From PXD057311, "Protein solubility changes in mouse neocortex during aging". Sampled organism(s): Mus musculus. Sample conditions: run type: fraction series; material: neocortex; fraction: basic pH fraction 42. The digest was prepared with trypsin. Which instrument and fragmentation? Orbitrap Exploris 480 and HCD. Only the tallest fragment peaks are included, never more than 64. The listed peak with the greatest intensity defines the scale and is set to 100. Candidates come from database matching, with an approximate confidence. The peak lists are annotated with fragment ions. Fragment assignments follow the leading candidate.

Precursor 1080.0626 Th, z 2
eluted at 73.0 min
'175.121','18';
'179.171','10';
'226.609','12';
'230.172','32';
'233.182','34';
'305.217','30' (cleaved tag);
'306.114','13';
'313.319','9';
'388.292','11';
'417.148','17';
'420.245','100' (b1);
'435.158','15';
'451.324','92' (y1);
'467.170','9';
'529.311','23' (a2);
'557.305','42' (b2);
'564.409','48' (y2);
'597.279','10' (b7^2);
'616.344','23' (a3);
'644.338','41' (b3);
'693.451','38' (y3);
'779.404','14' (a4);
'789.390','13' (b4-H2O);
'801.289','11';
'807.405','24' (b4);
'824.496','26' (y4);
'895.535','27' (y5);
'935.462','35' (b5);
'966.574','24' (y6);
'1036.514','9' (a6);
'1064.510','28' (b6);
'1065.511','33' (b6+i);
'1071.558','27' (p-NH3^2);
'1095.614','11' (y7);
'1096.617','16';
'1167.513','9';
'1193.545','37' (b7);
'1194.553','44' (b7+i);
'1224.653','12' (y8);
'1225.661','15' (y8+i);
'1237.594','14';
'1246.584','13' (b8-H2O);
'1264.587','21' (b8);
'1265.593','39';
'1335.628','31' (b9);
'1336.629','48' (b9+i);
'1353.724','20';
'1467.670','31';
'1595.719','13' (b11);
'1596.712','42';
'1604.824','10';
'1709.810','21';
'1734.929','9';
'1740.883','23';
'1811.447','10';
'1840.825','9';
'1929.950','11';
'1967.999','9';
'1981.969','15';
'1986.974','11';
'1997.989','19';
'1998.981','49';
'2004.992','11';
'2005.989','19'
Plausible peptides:
  (+304.21)-DHSYQEEAAMELK(+304.21) (99%)
Chemical formula: C81[13C]14H149N19[15N]4O31S; Calculated monoisotopic mass: 2158.0862 Da; Precursor mass error: +11.3 ppm; Intensity explained: 62%; Backbone bonds with an ion: 12 of 12; Organism: Mus musculus; Precursor neutral mass: 2158.111 Da